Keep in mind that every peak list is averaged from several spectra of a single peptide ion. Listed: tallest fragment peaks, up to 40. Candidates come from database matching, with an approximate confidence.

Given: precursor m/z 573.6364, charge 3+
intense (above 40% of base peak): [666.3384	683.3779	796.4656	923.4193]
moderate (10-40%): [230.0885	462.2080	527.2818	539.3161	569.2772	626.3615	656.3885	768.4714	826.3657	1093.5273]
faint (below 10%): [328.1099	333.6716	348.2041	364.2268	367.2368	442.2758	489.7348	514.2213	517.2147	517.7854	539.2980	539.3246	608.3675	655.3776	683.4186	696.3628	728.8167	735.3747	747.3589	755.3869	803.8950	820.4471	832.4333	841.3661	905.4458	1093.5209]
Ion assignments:
mz,ion
569.2772,y4
666.3384,y5 +P
333.6716,y5 2+
826.3657,y6 +C[Carbamidomethyl]
923.4193,y7 +P
462.2080,y7 2+
1093.5273,y9 +GL
364.2268,b3 +LHL
527.2818,b4 +Y
626.3615,b5 +V
683.3779,b6 +G
796.4656,b7 +L
608.3675,b5-H2O
655.3776,a6
768.4714,a7
Candidate sequences:
1. LHLYVGLPC[Carbamidomethyl]PWAHR	0.99
Molecular formula: C81H119N23O17S; Explained intensity: 64%; Residues whose order the peaks leave open: L1-L3, W11-R14

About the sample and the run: The specimen is from Zea mays. The spectra were recorded with CID fragmentation.